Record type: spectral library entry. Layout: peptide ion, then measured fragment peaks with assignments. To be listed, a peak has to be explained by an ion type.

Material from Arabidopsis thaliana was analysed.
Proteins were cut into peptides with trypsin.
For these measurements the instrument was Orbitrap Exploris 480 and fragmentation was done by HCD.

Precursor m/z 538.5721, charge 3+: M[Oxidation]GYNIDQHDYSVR
136.076,"1.00" <imm(Y)>
158.092,"0.19" <y1-NH3+>
175.119,"0.66" <y1+>
205.064,"0.24" <b2+>
361.217,"0.20" <y3+>
388.687,"0.24" <y6++>
443.713,"0.25" <y7-H2O++>
444.206,"0.36" <y7-NH3++>
510.234,"0.27" <y8++>
524.283,"0.41" <y4+>
639.307,"0.57" <y5+>
776.366,"0.34" <y6+>
904.422,"0.22" <y7+>
1019.450,"0.29" <y8+>
Confidence in the match: 99%

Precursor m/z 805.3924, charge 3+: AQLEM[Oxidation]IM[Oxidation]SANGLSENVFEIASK
120.081,"0.98" <imm(F)>
129.102,"0.43" <y1-H2O+>
130.086,"0.23" <y1-NH3+>
147.113,"0.41" <y1+>
183.076,"0.32" <b2-NH3+>
200.103,"1.00" <b2+>
234.144,"0.32" <y2+>
285.158,"0.15" <int NGL>
305.182,"0.40" <y3+>
313.187,"0.18" <b3+>
418.262,"0.21" <y4+>
547.307,"0.15" <y5+>
589.266,"0.20" <b5+>
694.381,"0.51" <y6+>
793.435,"0.15" <y7+>
849.391,"0.24" <b7+>
907.498,"0.33" <y8+>
1036.531,"0.26" <y9+>
1123.553,"0.74" <y10+>
Confidence in the match: 99%

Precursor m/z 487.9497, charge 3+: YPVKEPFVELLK
120.081,"1.00" <imm(F)>
129.102,"0.46" <y1-H2O+>
130.087,"0.15" <y1-NH3+>
136.076,"0.90" <imm(Y)>
147.113,"0.20" <y1+>
260.197,"0.05" <y2+>
373.282,"0.05" <y3+>
433.594,"0.09" <y11+++>
454.266,"0.06" <int PVKE>
502.322,"0.09" <y4+>
601.390,"0.12" <y5+>
617.340,"0.07" <b5+>
649.893,"0.05" <y11++>
845.519,"0.17" <y7+>
861.439,"0.05" <b7+>
974.547,"0.07" <y8+>
1102.649,"0.06" <y9+>
Confidence in the match: 99%